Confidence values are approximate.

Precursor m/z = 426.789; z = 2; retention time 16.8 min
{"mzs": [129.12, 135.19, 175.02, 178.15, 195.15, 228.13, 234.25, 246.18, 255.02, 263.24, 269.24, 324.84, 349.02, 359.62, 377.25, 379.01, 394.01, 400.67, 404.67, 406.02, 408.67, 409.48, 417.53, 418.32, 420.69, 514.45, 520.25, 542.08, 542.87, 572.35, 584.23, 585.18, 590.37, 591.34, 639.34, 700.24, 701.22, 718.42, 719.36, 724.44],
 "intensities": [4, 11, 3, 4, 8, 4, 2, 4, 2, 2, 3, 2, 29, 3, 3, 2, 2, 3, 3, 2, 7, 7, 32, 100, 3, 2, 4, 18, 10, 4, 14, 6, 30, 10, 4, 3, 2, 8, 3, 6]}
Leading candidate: QK[Label:13C(6)]PVLQK[Label:13C(6)] [0.98]
Mods: a heavy SILAC label on K2 and a heavy SILAC label on K7
Elemental formula: C26[13C]12H69N11O10
Bonds covered: 3 of 6
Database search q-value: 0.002
Source protein: 2-oxoglutarate dehydrogenase complex component E1 (Ogdh, Q60597)
Organism: Mus musculus
Measured neutral mass: 851.563 Da
Order not fixed by the main ion series: P3-L5, Q6-K7
Peak assignments:
y5+	590.37
y6+ +K[Label:13C(6)]	724.44
b5+	572.35
y1-H2O+	135.19
y3-NH3+	377.25
b2-NH3+	246.18
precursor-H2O++	417.53
y5+ isotope	591.34

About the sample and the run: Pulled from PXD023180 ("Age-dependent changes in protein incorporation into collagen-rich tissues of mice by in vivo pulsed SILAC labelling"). Species of origin: Mus musculus. Sample conditions: treatment: pulsed SILAC heavy lysine diet. Proteins were digested with trypsin. Fragmentation method: CID. Fragments were measured at unit resolution, so match them within 0.5 m/z.